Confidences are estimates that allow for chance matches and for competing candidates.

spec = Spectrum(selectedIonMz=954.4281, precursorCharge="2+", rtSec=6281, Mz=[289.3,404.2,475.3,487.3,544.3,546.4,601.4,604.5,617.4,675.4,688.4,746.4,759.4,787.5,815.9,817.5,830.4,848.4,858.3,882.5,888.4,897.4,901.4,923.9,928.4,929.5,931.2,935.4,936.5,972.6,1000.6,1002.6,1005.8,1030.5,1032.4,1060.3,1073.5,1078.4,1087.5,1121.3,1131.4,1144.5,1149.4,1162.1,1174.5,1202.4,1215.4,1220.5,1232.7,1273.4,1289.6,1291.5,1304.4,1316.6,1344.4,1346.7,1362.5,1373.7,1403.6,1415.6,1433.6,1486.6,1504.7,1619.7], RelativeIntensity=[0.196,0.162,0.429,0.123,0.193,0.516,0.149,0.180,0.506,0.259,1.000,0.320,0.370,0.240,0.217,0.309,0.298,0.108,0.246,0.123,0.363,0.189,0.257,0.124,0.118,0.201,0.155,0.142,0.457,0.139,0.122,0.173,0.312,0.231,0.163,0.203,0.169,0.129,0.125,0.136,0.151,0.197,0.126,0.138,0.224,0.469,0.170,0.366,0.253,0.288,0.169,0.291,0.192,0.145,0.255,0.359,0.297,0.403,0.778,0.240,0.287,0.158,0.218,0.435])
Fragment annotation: y3+ (289.3), y5+ (475.3), y6+ (546.4), y7+ (617.4), y8+ (688.4), y9+ (759.4), y10+ (830.4), y11+ (901.4), y12+ (972.6), y13+ (1087.5), y13++ (544.3), y14+ (1202.4), y16+ (1316.6), y17+ (1373.7), y21++ (882.5), b11+ (936.5), b13+ (1078.4), b14+ (1149.4), b15+ (1220.5), b16+ (1291.5), b17+ (1362.5), b18+ (1433.6), b19+ (1504.7), b20+ (1619.7), b13-H2O+ (1060.3), b14-H2O+ (1131.4), b16-H2O+ (1273.4), b18-H2O+ (1415.6), y4+ or b5-H2O+ (404.2), y18+ or b19-H2O+ (1486.6)
Best hit: GSYGGLGGGS(+27.99)DAAAAAAAADGGR
ID confidence: leaning, 80%
Neutral mass: 1906.842 Da

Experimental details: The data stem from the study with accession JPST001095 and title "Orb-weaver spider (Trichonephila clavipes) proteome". Source species: Trichonephila clavipes. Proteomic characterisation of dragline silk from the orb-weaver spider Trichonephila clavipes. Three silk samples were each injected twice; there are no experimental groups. Experimental condition: material: dragline silk. Protein cleavage by trypsin. Spectra from LTQ Orbitrap. The fragment scans are low resolution (about ±0.5 m/z).